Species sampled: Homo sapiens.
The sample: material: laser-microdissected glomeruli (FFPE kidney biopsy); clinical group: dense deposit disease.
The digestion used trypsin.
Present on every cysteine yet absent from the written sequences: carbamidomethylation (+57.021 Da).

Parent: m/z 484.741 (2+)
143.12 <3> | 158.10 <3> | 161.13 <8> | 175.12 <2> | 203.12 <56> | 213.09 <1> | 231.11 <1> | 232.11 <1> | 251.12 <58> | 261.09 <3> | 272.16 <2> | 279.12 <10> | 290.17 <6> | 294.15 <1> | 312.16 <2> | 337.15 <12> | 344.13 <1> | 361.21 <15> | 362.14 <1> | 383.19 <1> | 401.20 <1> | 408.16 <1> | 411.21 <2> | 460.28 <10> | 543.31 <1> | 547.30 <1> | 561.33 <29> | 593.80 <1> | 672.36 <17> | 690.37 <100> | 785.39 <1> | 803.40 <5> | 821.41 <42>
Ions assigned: 161.13 y1, 290.17 y2, 361.21 y3, 460.28 y4, 561.33 y5, 690.37 y6, 821.41 y7, 411.21 y7^2+, 279.12 b2, 408.16 b3, 143.12 y1-H2O, 272.16 y2-H2O, 543.31 y5-H2O, 672.36 y6-H2O, 803.40 y7-H2O, 251.12 a2, 261.09 internal ME, 344.13 internal MET-H2O, 362.14 internal MET, 401.20 internal ETVA
Leading candidate: FMETVAEK[+14.0157] (85%) / none of these (15%)
Mods: methylation on K8 | Elemental formula: C43H69N9O14S | Theoretical neutral mass: 967.4685 Da | Bonds covered: 7 of 7 | Taxon: Homo sapiens | Order not shown by the fragments: none